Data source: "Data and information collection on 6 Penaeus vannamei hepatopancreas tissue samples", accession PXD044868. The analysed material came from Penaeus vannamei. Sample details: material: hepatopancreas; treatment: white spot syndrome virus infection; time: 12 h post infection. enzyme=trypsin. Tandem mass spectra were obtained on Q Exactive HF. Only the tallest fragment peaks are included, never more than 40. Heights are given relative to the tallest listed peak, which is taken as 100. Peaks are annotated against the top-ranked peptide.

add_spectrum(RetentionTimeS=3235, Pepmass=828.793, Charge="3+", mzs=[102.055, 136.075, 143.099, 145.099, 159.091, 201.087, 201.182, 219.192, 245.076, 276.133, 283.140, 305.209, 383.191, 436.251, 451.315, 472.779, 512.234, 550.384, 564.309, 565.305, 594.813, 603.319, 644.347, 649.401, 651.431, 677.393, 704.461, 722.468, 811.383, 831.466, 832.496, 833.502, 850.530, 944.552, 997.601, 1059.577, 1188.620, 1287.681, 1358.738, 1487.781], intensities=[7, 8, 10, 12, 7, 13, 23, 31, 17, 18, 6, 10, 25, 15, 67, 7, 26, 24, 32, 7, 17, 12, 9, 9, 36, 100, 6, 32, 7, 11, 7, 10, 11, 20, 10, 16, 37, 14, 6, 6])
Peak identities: 451.315 y1; 550.384 y2; 651.431 y3; 722.468 y4; 850.530 y5; 997.601 y6; 436.251 b1; 564.309 b2; 677.393 b3; 831.466 b5; 944.552 b6; 1059.577 b7; 1188.620 b8; 1287.681 b9; 704.461 y4-H2O; 833.502 y5-NH3; 649.401 a3; 201.087 int. AE; 245.076 int. DE; 276.133 int. FQ; 383.191 int. PGID; 512.234 int. PGIDE; 102.055 E immonium; 305.209 tag ion
Leading candidate: (itraq8)-MQLPGIDEVAEFQATVK(itraq8) [very high]
Modifications: an iTRAQ 8-plex tag on the N-terminus and an iTRAQ 8-plex tag on K17 | Molecular formula: C97[13C]14H182N26[15N]2O33S | Matched intensity: 76% | Cleavages seen: 14 of 16 | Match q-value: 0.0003 | Protein: Putative myosin heavy chain, non-muscle-like (C7M84_023302, A0A3R7MQU7) | Residues: 36-52 | Species: Penaeus vannamei | Neutral mass: 2483.357 Da